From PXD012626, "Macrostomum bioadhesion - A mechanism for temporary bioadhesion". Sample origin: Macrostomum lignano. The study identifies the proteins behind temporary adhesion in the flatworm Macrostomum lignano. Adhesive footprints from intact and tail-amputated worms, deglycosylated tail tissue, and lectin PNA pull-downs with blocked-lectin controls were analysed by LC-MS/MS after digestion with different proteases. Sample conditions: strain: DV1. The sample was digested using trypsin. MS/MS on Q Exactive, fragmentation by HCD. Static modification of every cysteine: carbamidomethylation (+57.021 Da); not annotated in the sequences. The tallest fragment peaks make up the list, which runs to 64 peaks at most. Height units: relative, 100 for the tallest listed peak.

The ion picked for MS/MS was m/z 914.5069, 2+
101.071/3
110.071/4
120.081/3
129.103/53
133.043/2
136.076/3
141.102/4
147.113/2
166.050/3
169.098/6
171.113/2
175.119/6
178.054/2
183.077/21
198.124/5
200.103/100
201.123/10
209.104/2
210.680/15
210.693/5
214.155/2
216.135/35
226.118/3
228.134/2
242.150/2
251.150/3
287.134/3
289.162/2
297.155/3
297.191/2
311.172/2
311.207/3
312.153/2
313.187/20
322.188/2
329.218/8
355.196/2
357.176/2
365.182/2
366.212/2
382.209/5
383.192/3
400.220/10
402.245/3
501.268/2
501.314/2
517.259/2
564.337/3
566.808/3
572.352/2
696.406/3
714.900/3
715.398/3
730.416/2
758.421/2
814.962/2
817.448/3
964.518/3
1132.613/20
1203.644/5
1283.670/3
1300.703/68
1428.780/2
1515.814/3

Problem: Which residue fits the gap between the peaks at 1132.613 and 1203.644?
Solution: They sit 71.031 apart, and that matches alanine (A) (residue mass 71.037).

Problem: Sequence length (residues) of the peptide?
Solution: The peptide is 18 residues long.

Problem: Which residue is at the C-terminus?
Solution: Arginine (R)

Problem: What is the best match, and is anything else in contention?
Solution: AQISKPAPAFSGTAVINR (confident)

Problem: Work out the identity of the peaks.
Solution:
200.103  b2+
1300.703  y13+
216.135  internal SK
183.077  b2-NH3+
313.187  b3+
1132.613  y11+
201.123  internal IS
400.220  b4+
329.218  internal ISK
175.119  y1+
169.098  internal PA
1203.644  y12+
198.124  internal SK-H2O
382.209  b4-H2O+
141.102  internal PA-CO
1515.814  y15+
817.448  y8+
964.518  y9+
715.398  y14++ isotope
1283.670  y13-NH3+
120.081  Imm-F
714.900  y14++
101.071  Imm-Q
566.808  y11++
383.192  b4-NH3+
696.406  b7+
311.207  internal ISK-H2O
402.245  y3+
297.191  internal KPA
1428.780  y14+
501.314  y4+
171.113  internal AV
289.162  y2+
730.416  y7+
814.962  y16++
572.352  y5+
758.421  y15++
242.150  internal QI
228.134  internal IN
214.155  internal QI-CO

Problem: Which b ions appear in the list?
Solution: b2, b3, b4 and b7.

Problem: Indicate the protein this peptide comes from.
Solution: Thioredoxin peroxidase (BOX15_Mlig014407g2, A0A267FSE9), residues 85 to 102; it is shared, with other genes numbering 3.

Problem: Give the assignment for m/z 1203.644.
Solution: The identity of the m/z 1203.644 peak is y12+: the last 12 residues (APAFSGTAVINR), charge 1+.